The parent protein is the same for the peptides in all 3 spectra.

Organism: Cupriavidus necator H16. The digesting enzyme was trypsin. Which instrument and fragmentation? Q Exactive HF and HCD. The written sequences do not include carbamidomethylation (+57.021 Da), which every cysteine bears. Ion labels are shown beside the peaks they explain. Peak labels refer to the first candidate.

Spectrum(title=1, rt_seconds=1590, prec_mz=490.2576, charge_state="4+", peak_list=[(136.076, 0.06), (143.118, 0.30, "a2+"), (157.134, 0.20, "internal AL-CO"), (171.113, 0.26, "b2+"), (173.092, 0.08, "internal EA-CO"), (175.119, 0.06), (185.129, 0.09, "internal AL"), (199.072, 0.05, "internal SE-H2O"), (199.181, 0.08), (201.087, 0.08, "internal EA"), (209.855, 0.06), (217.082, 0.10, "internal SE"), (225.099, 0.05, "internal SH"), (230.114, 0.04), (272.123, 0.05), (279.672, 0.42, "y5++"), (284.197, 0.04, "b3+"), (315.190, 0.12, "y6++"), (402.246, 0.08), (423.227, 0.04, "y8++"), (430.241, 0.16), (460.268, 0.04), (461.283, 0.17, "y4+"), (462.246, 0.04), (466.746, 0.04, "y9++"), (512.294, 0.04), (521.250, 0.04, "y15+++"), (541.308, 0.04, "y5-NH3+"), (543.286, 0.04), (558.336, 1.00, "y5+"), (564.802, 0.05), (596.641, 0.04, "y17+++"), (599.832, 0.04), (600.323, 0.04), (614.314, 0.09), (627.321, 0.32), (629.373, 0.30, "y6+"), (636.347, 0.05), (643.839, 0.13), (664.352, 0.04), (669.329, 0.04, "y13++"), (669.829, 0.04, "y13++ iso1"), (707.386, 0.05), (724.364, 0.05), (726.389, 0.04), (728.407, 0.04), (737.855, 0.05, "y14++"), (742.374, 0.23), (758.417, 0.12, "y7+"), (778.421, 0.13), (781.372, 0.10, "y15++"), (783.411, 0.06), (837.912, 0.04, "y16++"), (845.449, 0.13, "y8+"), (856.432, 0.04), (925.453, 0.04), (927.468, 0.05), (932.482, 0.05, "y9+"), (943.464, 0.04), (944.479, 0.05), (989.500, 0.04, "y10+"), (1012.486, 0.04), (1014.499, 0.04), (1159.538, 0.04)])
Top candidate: VALLSHSNFGSSEAPSARK
How sure: firm, 99%
Lower-ranked matches: none

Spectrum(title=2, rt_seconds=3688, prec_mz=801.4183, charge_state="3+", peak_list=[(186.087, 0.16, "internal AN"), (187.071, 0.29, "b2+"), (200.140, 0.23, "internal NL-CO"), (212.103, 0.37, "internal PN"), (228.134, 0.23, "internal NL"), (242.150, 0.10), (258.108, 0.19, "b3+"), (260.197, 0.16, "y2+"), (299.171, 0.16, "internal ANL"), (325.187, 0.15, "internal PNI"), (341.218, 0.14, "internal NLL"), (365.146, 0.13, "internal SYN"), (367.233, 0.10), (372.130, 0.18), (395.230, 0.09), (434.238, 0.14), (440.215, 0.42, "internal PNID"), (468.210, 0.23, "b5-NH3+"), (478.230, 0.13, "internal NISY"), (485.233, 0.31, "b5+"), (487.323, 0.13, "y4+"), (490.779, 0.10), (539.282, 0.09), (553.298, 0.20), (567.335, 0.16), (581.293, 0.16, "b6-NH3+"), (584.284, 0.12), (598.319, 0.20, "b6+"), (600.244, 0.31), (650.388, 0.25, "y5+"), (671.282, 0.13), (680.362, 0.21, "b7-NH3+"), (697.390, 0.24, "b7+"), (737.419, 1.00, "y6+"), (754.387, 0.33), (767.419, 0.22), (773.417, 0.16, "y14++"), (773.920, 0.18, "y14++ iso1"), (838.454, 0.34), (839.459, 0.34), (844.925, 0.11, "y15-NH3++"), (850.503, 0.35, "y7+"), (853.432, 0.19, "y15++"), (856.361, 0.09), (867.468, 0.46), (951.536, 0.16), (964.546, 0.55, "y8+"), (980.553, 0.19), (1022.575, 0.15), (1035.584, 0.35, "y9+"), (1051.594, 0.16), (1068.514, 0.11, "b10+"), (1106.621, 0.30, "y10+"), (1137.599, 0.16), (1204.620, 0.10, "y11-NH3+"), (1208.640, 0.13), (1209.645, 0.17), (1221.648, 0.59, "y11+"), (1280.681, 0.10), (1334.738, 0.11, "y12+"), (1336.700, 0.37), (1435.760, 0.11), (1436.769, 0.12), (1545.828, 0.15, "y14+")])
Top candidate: GEANLLVCPNIDAANISYNLLK
How sure: firm, 99%
Lower-ranked matches: none
Likely interfering peptide: TNRPDAVILATGSEVGLAVGAADALAAEGVHVR, charge 4, m/z 800.93; its peaks: y5+ 567.335, b7+ 754.387, y7+ 767.419, y8+ 838.454, b8+ 867.468, y9+ 951.536, b9+ 980.553, y10+ 1022.575, b10+ 1051.594, y11+ 1137.599, y12+ 1208.640, y14+ 1336.700, y15+ 1435.760

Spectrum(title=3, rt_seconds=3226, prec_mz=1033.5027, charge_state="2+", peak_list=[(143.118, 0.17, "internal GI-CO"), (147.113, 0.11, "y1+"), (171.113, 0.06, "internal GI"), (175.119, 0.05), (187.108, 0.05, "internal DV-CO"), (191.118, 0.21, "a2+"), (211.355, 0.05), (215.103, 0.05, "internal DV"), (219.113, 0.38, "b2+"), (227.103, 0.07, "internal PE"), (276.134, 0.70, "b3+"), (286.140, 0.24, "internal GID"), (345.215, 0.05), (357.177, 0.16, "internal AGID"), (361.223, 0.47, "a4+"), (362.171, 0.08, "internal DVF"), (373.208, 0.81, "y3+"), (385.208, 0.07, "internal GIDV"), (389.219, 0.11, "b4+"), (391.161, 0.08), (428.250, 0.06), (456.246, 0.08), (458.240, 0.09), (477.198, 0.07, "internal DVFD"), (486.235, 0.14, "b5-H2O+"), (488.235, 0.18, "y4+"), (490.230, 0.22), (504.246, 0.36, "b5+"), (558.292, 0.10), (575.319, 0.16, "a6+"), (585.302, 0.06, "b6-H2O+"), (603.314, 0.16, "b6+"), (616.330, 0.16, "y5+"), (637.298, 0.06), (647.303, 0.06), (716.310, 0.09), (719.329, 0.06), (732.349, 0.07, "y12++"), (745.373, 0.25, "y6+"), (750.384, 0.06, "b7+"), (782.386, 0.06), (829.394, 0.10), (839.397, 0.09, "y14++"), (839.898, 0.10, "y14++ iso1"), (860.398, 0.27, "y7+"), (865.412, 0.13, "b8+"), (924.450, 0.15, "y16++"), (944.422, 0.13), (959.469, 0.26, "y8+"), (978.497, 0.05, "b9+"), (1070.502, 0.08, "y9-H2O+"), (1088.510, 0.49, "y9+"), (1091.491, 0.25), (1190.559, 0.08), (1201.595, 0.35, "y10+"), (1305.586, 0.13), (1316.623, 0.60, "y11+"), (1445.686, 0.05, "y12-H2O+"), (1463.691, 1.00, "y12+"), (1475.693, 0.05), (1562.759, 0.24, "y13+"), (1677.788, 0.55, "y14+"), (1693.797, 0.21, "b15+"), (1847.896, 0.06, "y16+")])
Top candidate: FAGIDVFDIEVDEKDPEK
How sure: firm, 99%
Lower-ranked matches: none

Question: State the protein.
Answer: Malic enzyme (NAD-binding) (maeA, Q0K6Z3).

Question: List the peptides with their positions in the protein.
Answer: FAGIDVFDIEVDEKDPEK (117-134), VALLSHSNFGSSEAPSARK (645-663), GEANLLVCPNIDAANISYNLLK (706-727).

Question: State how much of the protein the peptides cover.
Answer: Sequence coverage is 8% (59 of 774 residues).